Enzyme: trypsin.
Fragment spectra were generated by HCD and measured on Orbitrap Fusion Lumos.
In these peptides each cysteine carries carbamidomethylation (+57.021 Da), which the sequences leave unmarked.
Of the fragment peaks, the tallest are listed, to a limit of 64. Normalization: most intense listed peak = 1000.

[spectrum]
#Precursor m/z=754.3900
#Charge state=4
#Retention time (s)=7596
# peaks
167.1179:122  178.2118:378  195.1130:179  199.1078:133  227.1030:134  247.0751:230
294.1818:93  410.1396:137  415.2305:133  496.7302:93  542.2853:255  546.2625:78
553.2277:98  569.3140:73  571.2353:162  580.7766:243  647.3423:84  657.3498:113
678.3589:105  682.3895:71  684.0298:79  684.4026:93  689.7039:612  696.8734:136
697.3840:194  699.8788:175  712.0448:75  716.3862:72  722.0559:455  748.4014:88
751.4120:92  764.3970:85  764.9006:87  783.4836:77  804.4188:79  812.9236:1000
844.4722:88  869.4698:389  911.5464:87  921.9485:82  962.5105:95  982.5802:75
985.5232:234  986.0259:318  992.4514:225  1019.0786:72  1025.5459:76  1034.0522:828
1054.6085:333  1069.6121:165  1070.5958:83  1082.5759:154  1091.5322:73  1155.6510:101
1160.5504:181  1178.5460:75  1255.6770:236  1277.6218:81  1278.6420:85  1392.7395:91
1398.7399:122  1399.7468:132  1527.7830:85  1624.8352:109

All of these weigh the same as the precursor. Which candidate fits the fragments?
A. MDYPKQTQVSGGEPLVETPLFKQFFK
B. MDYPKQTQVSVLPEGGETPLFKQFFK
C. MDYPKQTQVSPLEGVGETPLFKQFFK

B, MDYPKQTQVSVLPEGGETPLFKQFFK. Matches among the b and y ions: 14 for A, 23 for B and 14 for C.

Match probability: 0.99
Peak identities: y_2 +FK 294.18; y_4 +QF 569.31; y_6 +FK 844.47; y_8 +PL 1054.61; y_9 +T 1155.65; y_12 +GGE 1398.74; y_12(2+) 699.88; y_13 +E 1527.78; y_13(2+) 764.40; y_14 +P 1624.84; y_14(2+) 812.92; y_14(3+) 542.29; y_15(2+) +L 869.47; y_17(2+) +SV 962.51; y_20(3+) +TQV 751.41; b_2 +MD 247.08; b_3 +Y 410.14; b_8 992.45; b_8(2+) 496.73; b_9 +V 1091.53; b_9(2+) 546.26; b_10 +S 1178.55; b_11 +V 1277.62; y_14-NH3(2+) 804.42; b_10-H2O 1160.55; b_10-H2O(2+) 580.78; b_17-NH3(2+) 921.95; b_23-H2O(2+) 1278.64; internal-TP 199.11; internal-PE 227.10; internal-PEGGET 571.24; internal-PKQTQV 682.39; y_13(2+) isotope 764.90; y_12 isotope 1399.75